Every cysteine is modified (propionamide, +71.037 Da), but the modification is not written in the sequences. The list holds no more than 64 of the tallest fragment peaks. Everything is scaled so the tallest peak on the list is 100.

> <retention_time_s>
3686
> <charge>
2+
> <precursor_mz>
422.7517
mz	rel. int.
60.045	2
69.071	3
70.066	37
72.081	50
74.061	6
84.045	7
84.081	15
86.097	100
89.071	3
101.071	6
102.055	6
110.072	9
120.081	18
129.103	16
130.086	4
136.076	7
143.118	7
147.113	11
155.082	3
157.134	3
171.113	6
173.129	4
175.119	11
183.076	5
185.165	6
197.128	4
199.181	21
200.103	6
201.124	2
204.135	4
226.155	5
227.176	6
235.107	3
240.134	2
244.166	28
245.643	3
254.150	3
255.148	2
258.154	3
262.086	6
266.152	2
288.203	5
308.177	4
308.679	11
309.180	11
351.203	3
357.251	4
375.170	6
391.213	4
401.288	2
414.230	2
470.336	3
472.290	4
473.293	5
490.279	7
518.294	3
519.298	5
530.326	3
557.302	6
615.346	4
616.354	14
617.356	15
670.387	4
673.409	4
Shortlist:
* TVCLIPK - 95%
Mods: only the fixed ones; Elemental formula: C38H69N9O10S; Mass error: +0.0 ppm; Share of listed intensity explained: 56%; Bond coverage: 5 of 6; Protein: Glycine dehydrogenase (decarboxylating), mitochondrial (GLDC, P23378); Taxon: Homo sapiens; Order not fixed by the main ion series: T1-V2
Annotated peaks: 147.113 y1+ | 244.166 y2+ | 357.251 y3+ | 470.336 y4+ | 201.124 b2+ | 375.170 b3+ | 129.103 y1-H2O+ | 130.086 y1-NH3+ | 226.155 y2-H2O+ | 74.061 a1+ | 173.129 a2+ | 199.181 internal LI-CO | 227.176 internal LI | 70.066 imm(P) | 72.081 imm(V) | 84.081 imm(K-NH3) | 86.097 imm(L/I)

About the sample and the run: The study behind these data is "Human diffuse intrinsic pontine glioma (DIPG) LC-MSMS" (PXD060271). This sample is of Homo sapiens origin. Digestion enzyme: trypsin. Instrument used: Q Exactive HF. Fragmentation used: HCD.